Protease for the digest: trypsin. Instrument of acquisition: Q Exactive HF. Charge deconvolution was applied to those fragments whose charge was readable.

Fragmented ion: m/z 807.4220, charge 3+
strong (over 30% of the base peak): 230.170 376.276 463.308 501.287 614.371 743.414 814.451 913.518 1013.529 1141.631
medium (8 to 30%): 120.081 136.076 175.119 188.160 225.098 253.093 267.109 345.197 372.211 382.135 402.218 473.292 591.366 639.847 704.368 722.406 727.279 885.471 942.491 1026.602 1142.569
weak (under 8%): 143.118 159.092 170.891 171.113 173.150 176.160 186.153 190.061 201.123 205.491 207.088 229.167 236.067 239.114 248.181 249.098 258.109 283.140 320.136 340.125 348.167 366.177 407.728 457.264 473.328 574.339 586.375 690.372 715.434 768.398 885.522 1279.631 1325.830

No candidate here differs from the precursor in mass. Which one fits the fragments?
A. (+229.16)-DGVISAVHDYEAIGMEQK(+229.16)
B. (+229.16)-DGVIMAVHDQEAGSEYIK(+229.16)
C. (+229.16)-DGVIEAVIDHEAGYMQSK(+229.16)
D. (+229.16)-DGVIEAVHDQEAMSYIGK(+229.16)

Best fit: C

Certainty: very high
Fragment matches:
- cleaved tag, 230.170
- b6, 814.451
- b5, 743.414
- b9, 1141.631
- b7, 913.518
- y1, 376.276
- b3, 501.287
- b4, 614.371
- y2, 463.308
- y7, 1013.529
- y4, 722.406
- y3, 591.366
- y6, 942.491
- immonium Y, 136.076
- int DH, 253.093
- a3, 473.292
- int DH-CO, 225.098
- int HE, 267.109
- b8, 1026.602
- b1, 345.197
- b10++, 639.847
- y5, 885.471
- b2, 402.218
- b11++, 704.368
- y8, 1142.569
- int DHE, 382.135
- b13++, 768.398
- int HE-CO, 239.114
- int HE-H2O, 249.098
- y3-NH3, 574.339
- a4, 586.375
- a7, 885.522
- int IDH, 366.177
- int AV-CO, 143.118
- int AV, 171.113
- y9, 1279.631
- int EAG, 258.109